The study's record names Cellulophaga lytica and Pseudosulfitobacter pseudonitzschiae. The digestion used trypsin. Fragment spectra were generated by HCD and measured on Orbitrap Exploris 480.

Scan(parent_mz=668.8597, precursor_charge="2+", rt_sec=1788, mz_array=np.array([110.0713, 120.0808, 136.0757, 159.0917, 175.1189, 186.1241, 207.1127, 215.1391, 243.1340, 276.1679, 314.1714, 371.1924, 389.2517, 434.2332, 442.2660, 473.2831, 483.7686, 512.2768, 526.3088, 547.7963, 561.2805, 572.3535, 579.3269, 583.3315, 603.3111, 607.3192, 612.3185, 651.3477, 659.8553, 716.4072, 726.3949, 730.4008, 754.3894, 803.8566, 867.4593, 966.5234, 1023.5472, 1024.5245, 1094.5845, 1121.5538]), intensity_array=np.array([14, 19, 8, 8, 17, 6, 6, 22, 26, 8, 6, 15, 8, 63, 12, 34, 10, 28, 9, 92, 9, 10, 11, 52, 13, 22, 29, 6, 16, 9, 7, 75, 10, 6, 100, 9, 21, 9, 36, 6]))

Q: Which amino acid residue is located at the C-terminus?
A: Arginine, written R.

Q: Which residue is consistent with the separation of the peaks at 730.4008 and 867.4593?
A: The distance between the peaks is 137.0585, which fits the residue mass of histidine (H), 137.0589.

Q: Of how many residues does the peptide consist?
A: 12 residues.

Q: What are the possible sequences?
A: {"LEAGVHFGHLTR": "confident, 99%"}

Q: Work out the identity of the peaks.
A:
110.0713  immonium H
120.0808  immonium F
175.1189  y1
215.1391  a2
243.1340  b2
276.1679  y2
314.1714  b3
371.1924  b4
389.2517  y3
434.2332  y7²⁺
483.7686  y8²⁺
512.2768  y9²⁺
526.3088  y4
547.7963  y10²⁺
579.3269  a6
583.3315  y5
603.3111  y11-H2O²⁺
607.3192  b6
612.3185  y11²⁺
659.8553  precursor-H2O²⁺
726.3949  a7
730.4008  y6
754.3894  b7
867.4593  y7
966.5234  y8
1023.5472  y9
1094.5845  y10

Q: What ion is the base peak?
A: You are looking at y7 at m/z 867.4593, which corresponds to the last 7 residues (HFGHLTR), charge 1+.

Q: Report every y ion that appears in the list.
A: y1, y2, y3, y4, y5, y6, y7, y8, y9, y10 and y11.

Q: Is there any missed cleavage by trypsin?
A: Missed cleavages: none.